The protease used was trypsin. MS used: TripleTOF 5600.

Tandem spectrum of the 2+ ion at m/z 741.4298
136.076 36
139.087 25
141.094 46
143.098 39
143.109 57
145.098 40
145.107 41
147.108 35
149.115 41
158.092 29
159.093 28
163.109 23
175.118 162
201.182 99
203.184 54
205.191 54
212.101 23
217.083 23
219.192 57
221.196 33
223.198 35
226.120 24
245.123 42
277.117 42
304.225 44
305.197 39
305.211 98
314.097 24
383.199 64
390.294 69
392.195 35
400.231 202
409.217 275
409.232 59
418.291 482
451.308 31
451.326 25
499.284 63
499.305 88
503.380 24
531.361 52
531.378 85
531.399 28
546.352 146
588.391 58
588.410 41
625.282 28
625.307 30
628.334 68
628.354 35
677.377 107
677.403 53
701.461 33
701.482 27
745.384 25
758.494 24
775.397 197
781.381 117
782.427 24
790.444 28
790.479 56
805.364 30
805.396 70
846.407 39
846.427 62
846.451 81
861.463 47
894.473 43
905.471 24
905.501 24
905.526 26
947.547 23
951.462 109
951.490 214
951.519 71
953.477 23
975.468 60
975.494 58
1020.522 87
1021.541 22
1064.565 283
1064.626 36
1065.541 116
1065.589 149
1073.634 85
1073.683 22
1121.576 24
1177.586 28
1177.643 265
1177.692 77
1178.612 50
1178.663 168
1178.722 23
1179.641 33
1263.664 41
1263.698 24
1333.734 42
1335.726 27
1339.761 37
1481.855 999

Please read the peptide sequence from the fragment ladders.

In neutral form, the 2+ precursor at m/z 741.4298 has a mass of 1480.845 Da.

We read the y series from the C-terminus, starting from water plus a proton (19.018):
y1 175.118: +156.100 = R
y3 409.217: +234.099 = maybe A + Y, or F + S, or H + P; order not shown
y5 625.282: +216.065 = maybe D + T, or E + S; order not shown
y(n) 781.381: +156.099 = maybe R, or G + V; order not shown
y(n) 894.473: +113.092 = L/I
y(n) 951.490: +57.017 = G
y(n) 1064.565: +113.075 = L/I
Between the last y ion and the whole peptide (MH+): 417.29 = L/I with the terminal +304.21

With a proton (1.007) as the starting point, the b ladder from the N-terminus reads:
b1 418.291: +417.284 = L/I with the terminal +304.21
b2 531.378: +113.087 = L/I
b3 588.410: +57.032 = G
b4 701.482: +113.072 = L/I
b5 758.494: +57.012 = G
b(n) 1073.634: +315.140 = maybe E + W; order not shown
Whole peptide (MH+, less water) minus the last b ion: 390.21 = an unread stretch

Given the precursor mass, the b ion at 758.494 and the y ion at 625.282 break bonds that are 99.08 apart: V

Putting the steps together: (+304.21)-LLGLGV<216.065><234.099>R. This is not a full sequence. I and L are not distinguished.

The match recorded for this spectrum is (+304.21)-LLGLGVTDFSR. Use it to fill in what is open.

TD accounts for the 216.065 gap (calc. 216.075).
FS accounts for the 234.099 gap (calc. 234.100).
The peptide's calculated mass is 1480.856 Da.

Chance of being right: 0.99
Ions assigned:
1481.86: p
418.29: b1
1064.57: y10
409.22: y3
951.49: y9
175.12: y1
781.38: y7
305.21: intact tag
531.38: b2
1073.63: b8
390.29: a1
894.47: y8
245.12: y2-NH3
588.41: b3
392.20: y3-NH3
158.09: y1-NH3
625.28: y5
701.48: b4
758.49: b5
503.38: a2